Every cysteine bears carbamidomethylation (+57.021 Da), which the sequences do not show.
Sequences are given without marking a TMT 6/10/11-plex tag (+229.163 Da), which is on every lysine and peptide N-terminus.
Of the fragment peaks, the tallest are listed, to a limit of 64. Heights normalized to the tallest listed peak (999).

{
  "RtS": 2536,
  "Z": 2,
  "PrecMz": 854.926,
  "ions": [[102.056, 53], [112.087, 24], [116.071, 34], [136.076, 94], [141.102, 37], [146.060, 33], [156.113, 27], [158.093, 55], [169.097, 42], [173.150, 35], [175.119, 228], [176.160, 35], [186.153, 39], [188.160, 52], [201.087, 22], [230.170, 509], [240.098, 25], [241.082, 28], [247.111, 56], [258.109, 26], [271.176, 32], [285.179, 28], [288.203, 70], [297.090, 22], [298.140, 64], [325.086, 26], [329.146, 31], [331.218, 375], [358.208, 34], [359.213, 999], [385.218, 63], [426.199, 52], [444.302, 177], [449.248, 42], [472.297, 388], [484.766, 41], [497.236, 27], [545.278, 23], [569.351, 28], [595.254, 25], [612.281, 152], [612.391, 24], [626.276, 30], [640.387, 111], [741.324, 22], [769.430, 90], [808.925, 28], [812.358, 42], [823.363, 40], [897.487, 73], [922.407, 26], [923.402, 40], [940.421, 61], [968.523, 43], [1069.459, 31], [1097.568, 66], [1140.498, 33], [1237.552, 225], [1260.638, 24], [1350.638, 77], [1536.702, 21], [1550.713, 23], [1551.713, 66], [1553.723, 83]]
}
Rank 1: EIPAEVYEDMQR (high, 99%)
Molecular formula: C71[13C]4H118N17[15N]O25S
Monoisotopic mass: 1707.8341 Da
Bonds covered: 6 of 11
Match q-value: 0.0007
From protein: Coiled-coil domain containing 83 (Ccdc83, D3YUZ0)
Protein positions: 382-393
Precursor neutral mass: 1707.837 Da
Peak labels:
175.119	y1 +R
940.421	y7
1069.459	y8 +E
1140.498	y9 +A
1237.552	y10 +P
1350.638	y11 +I
359.213	b1 +E
472.297	b2 +I
569.351	b3 +P
640.387	b4 +A
769.430	b5 +E
158.093	y1-NH3
922.407	y7-H2O
331.218	a1
444.302	a2
612.391	a4
141.102	internal-PA-CO
169.097	internal-PA
201.087	internal-AE
298.140	internal-PAE
102.056	E immonium
112.087	R-NH3 immonium
136.076	Y immonium
230.170	tag ion

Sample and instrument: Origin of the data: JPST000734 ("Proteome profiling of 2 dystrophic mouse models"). The sample under study is from Mus musculus. Sample conditions: strain: C57BL/6 background; material: tibialis anterior muscle; health: mixed: healthy and Duchenne muscular dystrophy models; time: 80 weeks of age; multiplexed genotypes: wild type, mdx, mdx52 (3 mice each); fraction: IEF fraction 07. Protease: trypsin. The peptide ions were fragmented by HCD; the mass spectrometer was Q Exactive.